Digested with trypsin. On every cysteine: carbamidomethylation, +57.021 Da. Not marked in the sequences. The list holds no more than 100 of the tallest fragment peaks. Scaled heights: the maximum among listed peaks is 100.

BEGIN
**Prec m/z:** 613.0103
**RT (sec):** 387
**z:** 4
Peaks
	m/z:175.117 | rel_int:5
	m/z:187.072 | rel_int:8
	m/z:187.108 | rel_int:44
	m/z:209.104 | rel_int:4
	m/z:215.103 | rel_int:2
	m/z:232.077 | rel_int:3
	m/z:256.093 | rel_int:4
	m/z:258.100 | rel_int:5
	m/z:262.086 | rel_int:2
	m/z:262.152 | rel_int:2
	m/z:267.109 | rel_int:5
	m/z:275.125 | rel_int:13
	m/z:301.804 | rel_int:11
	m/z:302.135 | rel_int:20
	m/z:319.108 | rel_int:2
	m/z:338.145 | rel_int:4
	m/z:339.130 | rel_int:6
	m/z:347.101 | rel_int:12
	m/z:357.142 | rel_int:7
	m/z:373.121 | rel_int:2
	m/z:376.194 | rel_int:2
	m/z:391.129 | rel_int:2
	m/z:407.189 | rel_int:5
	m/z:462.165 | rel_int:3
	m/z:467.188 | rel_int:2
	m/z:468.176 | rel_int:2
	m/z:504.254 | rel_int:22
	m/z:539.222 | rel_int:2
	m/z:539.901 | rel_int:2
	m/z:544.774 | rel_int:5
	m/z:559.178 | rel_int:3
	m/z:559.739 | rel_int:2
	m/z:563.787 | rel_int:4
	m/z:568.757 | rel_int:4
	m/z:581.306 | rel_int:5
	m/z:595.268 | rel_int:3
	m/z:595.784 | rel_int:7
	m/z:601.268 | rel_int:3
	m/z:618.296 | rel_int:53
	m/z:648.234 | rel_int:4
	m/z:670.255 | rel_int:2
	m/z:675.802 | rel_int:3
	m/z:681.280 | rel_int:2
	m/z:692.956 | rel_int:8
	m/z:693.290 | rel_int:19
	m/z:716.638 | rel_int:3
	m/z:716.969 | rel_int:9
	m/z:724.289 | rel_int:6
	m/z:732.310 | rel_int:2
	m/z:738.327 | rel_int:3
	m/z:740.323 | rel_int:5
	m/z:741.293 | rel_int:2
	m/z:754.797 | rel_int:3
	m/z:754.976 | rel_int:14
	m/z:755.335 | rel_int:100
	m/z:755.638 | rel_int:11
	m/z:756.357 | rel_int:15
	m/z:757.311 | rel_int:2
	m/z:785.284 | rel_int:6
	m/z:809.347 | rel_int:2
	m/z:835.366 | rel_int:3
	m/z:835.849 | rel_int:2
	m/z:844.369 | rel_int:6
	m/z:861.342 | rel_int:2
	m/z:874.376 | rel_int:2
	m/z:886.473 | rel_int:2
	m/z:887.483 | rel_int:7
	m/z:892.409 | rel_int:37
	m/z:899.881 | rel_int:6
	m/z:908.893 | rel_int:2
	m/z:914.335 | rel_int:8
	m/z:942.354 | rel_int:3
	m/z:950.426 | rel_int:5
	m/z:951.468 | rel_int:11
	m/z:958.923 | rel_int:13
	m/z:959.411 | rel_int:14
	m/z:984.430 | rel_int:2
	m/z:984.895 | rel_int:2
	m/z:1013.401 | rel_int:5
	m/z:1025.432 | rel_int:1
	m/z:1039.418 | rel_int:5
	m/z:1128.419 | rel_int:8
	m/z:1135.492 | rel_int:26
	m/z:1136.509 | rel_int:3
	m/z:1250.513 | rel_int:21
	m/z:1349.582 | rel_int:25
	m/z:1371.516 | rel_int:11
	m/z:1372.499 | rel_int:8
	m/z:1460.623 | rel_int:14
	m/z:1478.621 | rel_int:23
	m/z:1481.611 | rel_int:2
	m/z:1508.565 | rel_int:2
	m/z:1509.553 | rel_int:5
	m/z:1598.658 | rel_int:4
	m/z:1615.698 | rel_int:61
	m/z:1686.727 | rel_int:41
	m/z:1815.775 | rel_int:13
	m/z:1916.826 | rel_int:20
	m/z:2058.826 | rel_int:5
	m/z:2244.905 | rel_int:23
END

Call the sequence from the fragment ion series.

The precursor ion at m/z 613.0103 carries charge 4+, so its neutral mass is 2448.012 Da.

From the C-terminus, the y series, with water plus one proton (19.018) as its origin:
y1 175.117: +156.099 = R
y2 262.152: +87.035 = S
y3 376.194: +114.042 = N
y? 504.254: +128.060 = a mass that would fit Q, or A + G
y? 618.296: +114.042 = N
y? 892.409: +274.113 = maybe H + H
y? 1135.492: +243.083 = a mass that would fit D + Q, or E + N, or G + W
y? 1250.513: +115.021 = D
y? 1349.582: +99.069 = V
y? 1478.621: +129.039 = E
y? 1615.698: +137.077 = H
y? 1686.727: +71.029 = A
y? 1815.775: +129.048 = E
y? 1916.826: +101.051 = T
Last y ion to whole peptide (MH+): 532.19 = a gap (residues unknown)

The b ions, taken from the N-terminus, build up from a proton (1.007):
b2 187.108: +186.101 = a mass that would fit S + V
b3 302.135: +115.027 = D

Between the cleavages of b 302.135 and y 1916.826, by the precursor mass: 231.07 = a mass that would fit A + C(+57.02)

So far the sequence reads (186.101 Da)D(231.07 Da)TEAHEVD(243.083 Da)(274.113 Da)N(128.060 Da)NSR, with masses in place of the unread parts.

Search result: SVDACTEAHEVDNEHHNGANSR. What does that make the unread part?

186.101 = SV (calculated 186.100)
231.07 = AC[Carbamidomethyl] (calculated 231.068)
243.083 = NE (calculated 243.086)
274.113 = HH (calculated 274.118)
128.060 = GA (calculated 128.059)
Its calculated mass is 2448.011 Da, and the precursor gives 2448.012.

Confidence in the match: 0.99
Ions assigned: y1 at 175.117, int DA at 187.072, b2 at 187.108, int AH at 209.104, int VD at 215.103, int AC at 232.077, int CT at 262.086, y2 at 262.152, int HE at 267.109, int HH at 275.125, b3 at 302.135, int EAH at 338.145, int DAC at 347.101, int CTE-H2O at 373.121, y3 at 376.194, int CTE at 391.129, int ACTE at 462.165, int EAHE at 467.188, y5 at 504.254, y10-NH3++ at 559.739, y6-NH3 at 601.268, y6 at 618.296, y18+++ at 692.956, y18+++ M+1 at 693.290, y19+++ at 716.638, y7-NH3 at 738.327, y20+++ at 754.976, y15-NH3++ at 835.366, y8 at 892.409, y16-NH3++ at 899.881, y17++ at 958.923, y10 at 1135.492, y11 at 1250.513, y12 at 1349.582, y13-H2O at 1460.623, y13 at 1478.621, y14-NH3 at 1598.658, y14 at 1615.698, y15 at 1686.727, y16 at 1815.775, y17 at 1916.826, y18-H2O at 2058.826, y20-H2O at 2244.905